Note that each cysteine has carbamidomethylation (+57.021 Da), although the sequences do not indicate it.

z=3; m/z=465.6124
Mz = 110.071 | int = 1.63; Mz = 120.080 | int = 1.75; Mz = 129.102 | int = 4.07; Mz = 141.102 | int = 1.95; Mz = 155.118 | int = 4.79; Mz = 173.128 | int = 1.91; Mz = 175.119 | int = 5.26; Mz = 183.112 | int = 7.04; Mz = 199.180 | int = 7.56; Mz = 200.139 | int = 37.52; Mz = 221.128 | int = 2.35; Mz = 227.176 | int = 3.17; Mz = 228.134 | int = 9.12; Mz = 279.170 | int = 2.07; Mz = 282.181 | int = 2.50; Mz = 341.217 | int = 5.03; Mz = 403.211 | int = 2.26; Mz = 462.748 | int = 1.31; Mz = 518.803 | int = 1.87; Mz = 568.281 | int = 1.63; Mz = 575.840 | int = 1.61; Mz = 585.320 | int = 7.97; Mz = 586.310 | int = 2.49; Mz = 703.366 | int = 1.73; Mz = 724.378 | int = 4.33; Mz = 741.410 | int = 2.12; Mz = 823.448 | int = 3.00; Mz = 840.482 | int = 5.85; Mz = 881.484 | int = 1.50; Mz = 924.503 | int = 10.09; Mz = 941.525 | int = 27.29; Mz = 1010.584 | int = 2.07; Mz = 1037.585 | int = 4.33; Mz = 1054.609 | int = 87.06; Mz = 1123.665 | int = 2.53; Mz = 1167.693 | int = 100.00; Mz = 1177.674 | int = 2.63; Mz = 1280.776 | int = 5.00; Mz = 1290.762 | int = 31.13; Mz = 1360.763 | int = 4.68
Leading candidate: NLIITVRPANQR
Match confidence: confident, 99%
Modifications: none; Bonds covered: 7 of 11; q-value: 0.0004; Order not shown by the fragments: R7-Q11
Peaks accounted for: 1167.693 = y_10 | 1054.609 = y_9 | 200.139 = a_2 | 941.525 = y_8 | 924.503 = y_8-NH3 | 228.134 = b_2 | 199.180 = int LI-CO | 840.482 = y_7 | 175.119 = y_1 | 341.217 = b_3 | 1280.776 = y_11 | 724.378 = y_6-NH3 | 1037.585 = y_9-NH3 | 227.176 = int LI | 823.448 = y_7-NH3 | 741.410 = y_6 | 518.803 = y_9-H2O++ | 568.281 = y_5-NH3 | 575.840 = y_10-NH3++ | 462.748 = y_8-NH3++

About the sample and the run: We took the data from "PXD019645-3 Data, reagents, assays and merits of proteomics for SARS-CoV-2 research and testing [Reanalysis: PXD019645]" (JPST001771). Recorded for this sample: material: cells. The proteins had been digested by trypsin. MS instrument: Orbitrap Fusion Lumos.